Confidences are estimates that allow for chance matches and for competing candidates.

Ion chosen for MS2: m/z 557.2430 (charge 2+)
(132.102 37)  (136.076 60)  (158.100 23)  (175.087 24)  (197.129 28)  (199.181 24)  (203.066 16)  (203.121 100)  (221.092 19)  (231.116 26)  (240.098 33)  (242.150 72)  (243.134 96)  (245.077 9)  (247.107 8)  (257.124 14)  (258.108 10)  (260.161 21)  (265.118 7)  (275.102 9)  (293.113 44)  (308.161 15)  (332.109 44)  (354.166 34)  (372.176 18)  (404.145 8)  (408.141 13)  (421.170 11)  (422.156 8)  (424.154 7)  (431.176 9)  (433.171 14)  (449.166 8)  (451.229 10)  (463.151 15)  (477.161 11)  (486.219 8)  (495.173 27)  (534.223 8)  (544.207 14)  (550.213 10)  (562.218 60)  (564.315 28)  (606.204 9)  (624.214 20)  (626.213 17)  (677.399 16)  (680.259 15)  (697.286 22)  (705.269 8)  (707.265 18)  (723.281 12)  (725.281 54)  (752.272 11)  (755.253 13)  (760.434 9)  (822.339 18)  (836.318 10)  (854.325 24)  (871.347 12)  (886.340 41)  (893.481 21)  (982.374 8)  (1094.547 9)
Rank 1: MVSDEYEQL, probability 0.99
Modified residues: none; Molecular formula: C47H72N10O19S; Mass error: +1.7 ppm; Measured neutral mass: 1112.471 Da
Peak identities:
(132.102 37)(y(1))  (136.076 60)(immonium Y)  (158.100 23)(?)  (175.087 24)(?)  (197.129 28)(?)  (199.181 24)(?)  (203.066 16)(?)  (203.121 100)(a(2))  (221.092 19)(?)  (231.116 26)(b(2))  (240.098 33)(?)  (242.150 72)(y(2)-H2O)  (243.134 96)(y(2)-NH3)  (245.077 9)(?)  (247.107 8)(?)  (257.124 14)(?)  (258.108 10)(?)  (260.161 21)(y(2))  (265.118 7)(?)  (275.102 9)(?)  (293.113 44)(?)  (308.161 15)(?)  (332.109 44)(internal SDE)  (354.166 34)(?)  (372.176 18)(y(3)-NH3)  (404.145 8)(internal EYE-H2O)  (408.141 13)(internal DEY)  (421.170 11)(internal YEQ)  (422.156 8)(internal EYE)  (424.154 7)(?)  (431.176 9)(internal VSDE)  (433.171 14)(b(4))  (449.166 8)(?)  (451.229 10)(?)  (463.151 15)(?)  (477.161 11)(?)  (486.219 8)(?)  (495.173 27)(internal SDEY)  (534.223 8)(a(5))  (544.207 14)(b(5)-H2O)  (550.213 10)(internal EYEQ)  (562.218 60)(b(5))  (564.315 28)(?)  (606.204 9)(?)  (624.214 20)(?)  (626.213 17)(?)  (677.399 16)(?)  (680.259 15)(?)  (697.286 22)(a(6))  (705.269 8)(?)  (707.265 18)(b(6)-H2O)  (723.281 12)(?)  (725.281 54)(b(6))  (752.272 11)(?)  (755.253 13)(?)  (760.434 9)(?)  (822.339 18)(?)  (836.318 10)(b(7)-H2O)  (854.325 24)(b(7))  (871.347 12)(?)  (886.340 41)(?)  (893.481 21)(?)  (982.374 8)(b(8))  (1094.547 9)(?)

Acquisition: Sample: Homo sapiens. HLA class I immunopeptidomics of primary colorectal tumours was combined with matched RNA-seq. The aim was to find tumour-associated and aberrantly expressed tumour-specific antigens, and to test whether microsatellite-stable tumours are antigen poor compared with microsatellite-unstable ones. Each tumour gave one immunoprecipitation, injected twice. The sample: material: primary tumor tissue (rectum); clinical group: rectum adenocarcinoma; extract: HLA class I peptides (W6/32 immunoprecipitation). Digestion enzyme: none used. Analysis was carried out on Orbitrap Ascend.